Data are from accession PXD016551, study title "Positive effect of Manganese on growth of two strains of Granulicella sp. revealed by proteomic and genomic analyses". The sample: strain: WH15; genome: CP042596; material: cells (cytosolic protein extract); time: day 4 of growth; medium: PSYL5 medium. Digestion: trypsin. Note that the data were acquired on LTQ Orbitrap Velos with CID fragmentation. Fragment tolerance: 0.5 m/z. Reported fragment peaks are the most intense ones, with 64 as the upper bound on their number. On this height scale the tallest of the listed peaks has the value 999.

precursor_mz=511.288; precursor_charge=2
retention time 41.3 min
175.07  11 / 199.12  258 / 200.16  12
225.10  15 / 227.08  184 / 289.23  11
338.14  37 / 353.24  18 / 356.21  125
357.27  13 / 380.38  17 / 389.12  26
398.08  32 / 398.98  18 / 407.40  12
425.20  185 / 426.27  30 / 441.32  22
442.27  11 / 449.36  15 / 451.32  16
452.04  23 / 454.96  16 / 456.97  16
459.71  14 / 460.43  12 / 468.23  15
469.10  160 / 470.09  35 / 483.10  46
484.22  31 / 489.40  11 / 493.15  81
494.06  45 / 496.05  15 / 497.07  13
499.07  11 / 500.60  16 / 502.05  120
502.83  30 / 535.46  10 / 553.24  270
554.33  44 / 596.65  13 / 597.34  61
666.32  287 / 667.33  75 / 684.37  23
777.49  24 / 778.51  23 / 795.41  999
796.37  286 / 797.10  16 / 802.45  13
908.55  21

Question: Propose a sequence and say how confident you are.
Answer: LIEIQSYR - 99%

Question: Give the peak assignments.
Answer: y3 +SYR = 425.20; y4 +Q = 553.24; y5 +I = 666.32; y6 +E = 795.41; y6^2 = 398.08; y7 +I = 908.55; b2 +LI = 227.08; b3 +E = 356.21; b5 +IQ = 597.34; b6 +S = 684.37; y6-H2O = 777.49; a2 = 199.12; a4 = 441.32; prec-H2O^2 = 502.05; b3 iso1 = 357.27; y3 iso1 = 426.27; y4 iso1 = 554.33; y6 iso1 = 796.37

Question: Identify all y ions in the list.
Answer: y3, y4, y5, y6 and y7.

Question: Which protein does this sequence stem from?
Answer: Small ribosomal subunit protein uS13 (rpsM, A0A7W8E285, Granulicella aggregans), residues 81 to 88 (other genes whose proteins hold it: 1).

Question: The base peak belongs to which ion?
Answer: For m/z 795.41, the assignment is y6: the last 6 residues (EIQSYR), charge 1+.

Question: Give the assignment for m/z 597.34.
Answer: The ion at m/z 597.34 is b5, corresponding to the first 5 residues (LIEIQ), charge 1+.